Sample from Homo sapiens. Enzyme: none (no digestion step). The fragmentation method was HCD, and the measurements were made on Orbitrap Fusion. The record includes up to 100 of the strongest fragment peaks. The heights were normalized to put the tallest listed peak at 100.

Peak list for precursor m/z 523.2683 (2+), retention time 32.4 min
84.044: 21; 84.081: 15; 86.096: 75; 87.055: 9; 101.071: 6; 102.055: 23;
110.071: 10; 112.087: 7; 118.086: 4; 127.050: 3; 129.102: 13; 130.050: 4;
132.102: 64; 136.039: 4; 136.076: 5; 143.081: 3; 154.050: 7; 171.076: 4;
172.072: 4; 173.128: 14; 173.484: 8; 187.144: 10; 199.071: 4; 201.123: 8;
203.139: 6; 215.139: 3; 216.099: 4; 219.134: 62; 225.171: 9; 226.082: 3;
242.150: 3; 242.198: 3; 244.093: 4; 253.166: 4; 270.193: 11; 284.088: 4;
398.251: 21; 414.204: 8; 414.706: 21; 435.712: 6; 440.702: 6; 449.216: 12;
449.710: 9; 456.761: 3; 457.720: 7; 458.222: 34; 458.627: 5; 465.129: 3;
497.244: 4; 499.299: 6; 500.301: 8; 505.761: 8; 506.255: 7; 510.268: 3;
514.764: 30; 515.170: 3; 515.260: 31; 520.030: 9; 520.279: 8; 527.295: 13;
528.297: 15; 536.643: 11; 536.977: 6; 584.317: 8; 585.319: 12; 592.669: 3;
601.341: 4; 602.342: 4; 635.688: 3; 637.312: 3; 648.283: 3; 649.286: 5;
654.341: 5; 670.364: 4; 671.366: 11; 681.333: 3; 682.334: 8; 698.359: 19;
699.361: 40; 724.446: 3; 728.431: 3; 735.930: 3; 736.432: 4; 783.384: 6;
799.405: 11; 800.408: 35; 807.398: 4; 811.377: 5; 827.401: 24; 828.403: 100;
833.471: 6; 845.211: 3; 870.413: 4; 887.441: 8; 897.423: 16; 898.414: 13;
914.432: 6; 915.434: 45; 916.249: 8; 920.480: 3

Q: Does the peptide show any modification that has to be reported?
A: No modification to report.

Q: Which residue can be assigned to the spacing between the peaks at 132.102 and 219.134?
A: The gap equals 87.032 and corresponds to serine (S), which has a residue mass of 87.032.

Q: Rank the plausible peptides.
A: RLQEGNESL (very strong)

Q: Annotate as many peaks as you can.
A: 86.10 -> imm. L/I | 132.10 -> y1 | 219.13 -> y2 | 827.40 -> b7 | 102.06 -> imm. E | 84.04 -> imm. E-H2O | 398.25 -> b3 | 698.36 -> b6 | 527.30 -> b4 | 799.41 -> a7 | 270.19 -> b2 | 87.06 -> imm. N | 584.32 -> b5 | 414.20 -> b7++ | 201.12 -> y2-H2O | 112.09 -> imm. R-NH3 | 457.72 -> b8++ | 101.07 -> imm. Q | 914.43 -> b8 | 499.30 -> a4 | 253.17 -> b2-NH3 | 670.36 -> a6 | 681.33 -> b6-NH3 | 510.27 -> b4-NH3 | 242.20 -> a2 | 648.28 -> y6